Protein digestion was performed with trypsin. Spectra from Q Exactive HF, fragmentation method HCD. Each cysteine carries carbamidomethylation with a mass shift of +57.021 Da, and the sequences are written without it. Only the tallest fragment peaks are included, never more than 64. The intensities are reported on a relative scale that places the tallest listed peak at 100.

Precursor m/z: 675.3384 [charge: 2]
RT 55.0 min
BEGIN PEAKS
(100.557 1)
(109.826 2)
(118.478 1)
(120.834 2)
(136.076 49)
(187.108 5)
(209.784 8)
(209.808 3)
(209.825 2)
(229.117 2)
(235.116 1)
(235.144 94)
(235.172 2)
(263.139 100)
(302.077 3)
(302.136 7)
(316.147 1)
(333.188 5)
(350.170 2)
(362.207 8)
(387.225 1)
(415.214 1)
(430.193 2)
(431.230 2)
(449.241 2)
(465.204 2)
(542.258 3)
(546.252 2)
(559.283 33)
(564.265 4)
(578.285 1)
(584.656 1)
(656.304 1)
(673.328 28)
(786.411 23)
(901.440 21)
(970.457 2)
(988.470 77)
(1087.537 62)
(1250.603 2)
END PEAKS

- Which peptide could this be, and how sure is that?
  1) VYVSDINPEASR (very strong, 99%)

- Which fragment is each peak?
  * 333.188 = y3
* 559.283 = y5
* 673.328 = y6
* 786.411 = y7
* 901.440 = y8
* 988.470 = y9
* 1087.537 = y10
* 1250.603 = y11
* 263.139 = b2
* 362.207 = b3
* 449.241 = b4
* 564.265 = b5
* 542.258 = y5-NH3
* 656.304 = y6-NH3
* 970.457 = y9-H2O
* 431.230 = b4-H2O
* 546.252 = b5-H2O
* 235.144 = a2
* 187.108 = int VS
* 229.117 = int DI
* 302.136 = int VSD
* 350.170 = int YVS
* 430.193 = int SDIN
* 136.076 = imm Y

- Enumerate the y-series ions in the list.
  y3, y5, y6, y7, y8, y9, y10 and y11.

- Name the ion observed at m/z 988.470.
  The peak at m/z 988.470 is the ion y9, which here means the last 9 residues (SDINPEASR), charge 1+.